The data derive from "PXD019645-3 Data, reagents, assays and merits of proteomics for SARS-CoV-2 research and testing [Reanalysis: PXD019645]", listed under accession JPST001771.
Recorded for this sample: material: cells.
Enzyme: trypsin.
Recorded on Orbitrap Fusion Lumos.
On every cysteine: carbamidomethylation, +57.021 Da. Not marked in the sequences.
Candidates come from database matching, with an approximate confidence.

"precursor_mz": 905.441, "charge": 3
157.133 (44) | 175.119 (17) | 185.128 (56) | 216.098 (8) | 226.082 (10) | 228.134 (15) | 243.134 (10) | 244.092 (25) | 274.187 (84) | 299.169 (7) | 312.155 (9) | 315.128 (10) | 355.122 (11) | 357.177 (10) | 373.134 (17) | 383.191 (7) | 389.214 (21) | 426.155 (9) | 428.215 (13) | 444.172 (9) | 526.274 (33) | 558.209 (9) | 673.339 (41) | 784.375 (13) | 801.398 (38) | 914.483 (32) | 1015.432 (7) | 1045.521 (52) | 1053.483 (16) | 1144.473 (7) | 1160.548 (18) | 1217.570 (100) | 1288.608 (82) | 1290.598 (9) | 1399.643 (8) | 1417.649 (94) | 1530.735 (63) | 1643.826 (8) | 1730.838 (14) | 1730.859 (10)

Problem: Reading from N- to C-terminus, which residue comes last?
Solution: R (arginine).

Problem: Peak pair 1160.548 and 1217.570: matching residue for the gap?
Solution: Observed difference: 57.022. Matching residue: glycine (G). Residue mass: 57.021.

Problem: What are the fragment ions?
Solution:
y1 175.12
y2 274.19
y3 389.21
y4 526.27
y5 673.34
y6 801.40
y7 914.48
y8 1045.52
y9 1160.55
y10 1217.57
y11 1288.61
y12 1417.65
y13 1530.74
y14 1643.83
y15 1730.86
b2 185.13
b7 784.38
y12-H2O 1399.64
b10-H2O 1053.48
a2 157.13
internal NE-CO 216.10
internal NE-H2O 226.08
internal IN 228.13
internal LE 243.13
internal NE 244.09
internal AIN 299.17
internal ENA 315.13
internal NEE-H2O 355.12
internal INE 357.18
internal NEE 373.13
internal AINE 428.22
internal EENA 444.17

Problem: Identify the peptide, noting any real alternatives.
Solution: IAINEENAESLLEAGDMLQFHDVR, 99%

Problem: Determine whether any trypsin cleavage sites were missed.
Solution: There are none.